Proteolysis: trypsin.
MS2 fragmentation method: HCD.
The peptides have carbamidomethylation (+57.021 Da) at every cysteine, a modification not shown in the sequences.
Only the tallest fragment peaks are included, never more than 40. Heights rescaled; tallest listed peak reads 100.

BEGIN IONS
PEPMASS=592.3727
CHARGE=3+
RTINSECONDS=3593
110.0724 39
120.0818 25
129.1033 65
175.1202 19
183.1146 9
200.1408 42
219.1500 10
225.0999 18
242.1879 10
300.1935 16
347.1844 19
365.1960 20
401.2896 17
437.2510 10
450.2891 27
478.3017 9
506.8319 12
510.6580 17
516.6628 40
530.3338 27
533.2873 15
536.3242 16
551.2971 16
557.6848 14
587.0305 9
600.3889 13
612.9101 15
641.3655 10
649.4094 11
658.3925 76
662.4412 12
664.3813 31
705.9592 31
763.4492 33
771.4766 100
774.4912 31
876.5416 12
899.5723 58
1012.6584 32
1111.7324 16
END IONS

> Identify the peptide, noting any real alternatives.
NLHSVLVIKLQELIR (0.99)

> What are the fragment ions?
immonium H (110.0724); y1 (175.1202); a2 (200.1408); int HS (225.0999); int IK (242.1879); int SVL (300.1935); b3-H2O (347.1844); b3 (365.1960); y3 (401.2896); int LHSV (437.2510); y7++ (450.2891); y8++ (506.8319); y13+++ (516.6628); y4 (530.3338); b5-H2O (533.2873); b5 (551.2971); y10++ (612.9101); y5-NH3 (641.3655); y5 (658.3925); y11++ (662.4412); b6 (664.3813); y12++ (705.9592); b7 (763.4492); y6 (771.4766); y13++ (774.4912); b8 (876.5416); y7 (899.5723); y8 (1012.6584); y9 (1111.7324)